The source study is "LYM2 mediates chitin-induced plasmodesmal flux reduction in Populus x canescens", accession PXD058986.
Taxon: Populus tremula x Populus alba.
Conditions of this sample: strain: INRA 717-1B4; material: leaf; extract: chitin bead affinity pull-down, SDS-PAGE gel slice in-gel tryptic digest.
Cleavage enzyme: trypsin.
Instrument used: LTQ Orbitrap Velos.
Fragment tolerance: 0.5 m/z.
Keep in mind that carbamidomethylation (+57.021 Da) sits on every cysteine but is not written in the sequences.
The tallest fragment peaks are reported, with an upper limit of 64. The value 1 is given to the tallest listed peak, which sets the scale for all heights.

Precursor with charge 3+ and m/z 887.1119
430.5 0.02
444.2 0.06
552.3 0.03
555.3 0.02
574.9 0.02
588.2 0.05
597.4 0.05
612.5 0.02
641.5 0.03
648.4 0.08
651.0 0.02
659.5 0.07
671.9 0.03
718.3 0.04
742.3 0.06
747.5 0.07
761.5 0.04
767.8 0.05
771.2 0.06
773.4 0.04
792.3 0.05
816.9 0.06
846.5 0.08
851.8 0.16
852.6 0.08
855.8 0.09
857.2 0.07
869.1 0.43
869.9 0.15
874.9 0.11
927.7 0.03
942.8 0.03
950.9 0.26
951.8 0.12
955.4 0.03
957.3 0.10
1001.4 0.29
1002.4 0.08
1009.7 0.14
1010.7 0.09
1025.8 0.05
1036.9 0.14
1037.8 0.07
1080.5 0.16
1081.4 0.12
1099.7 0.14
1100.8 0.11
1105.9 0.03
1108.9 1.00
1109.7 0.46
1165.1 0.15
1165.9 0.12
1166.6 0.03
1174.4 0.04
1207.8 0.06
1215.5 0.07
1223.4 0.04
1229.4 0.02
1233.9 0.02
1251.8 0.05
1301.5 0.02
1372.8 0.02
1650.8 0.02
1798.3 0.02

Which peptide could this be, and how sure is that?
ASGDIGSATPEESHLVVYVVDTVTGR - confident

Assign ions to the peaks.
648.4 y6, 747.5 y7, 846.5 y8, 1009.7 y9, 1207.8 y11, 950.9 y17²⁺, 1001.4 y18²⁺, 1036.9 y19²⁺, 1080.5 y20²⁺, 1165.1 y22²⁺, 444.2 b5, 588.2 b7, 659.5 b8, 1650.8 b17, 957.3 b19²⁺, 1099.7 y21-H2O²⁺, 641.5 b8-H2O, 1108.9 y21²⁺ or y10, 1010.7 y9 isotope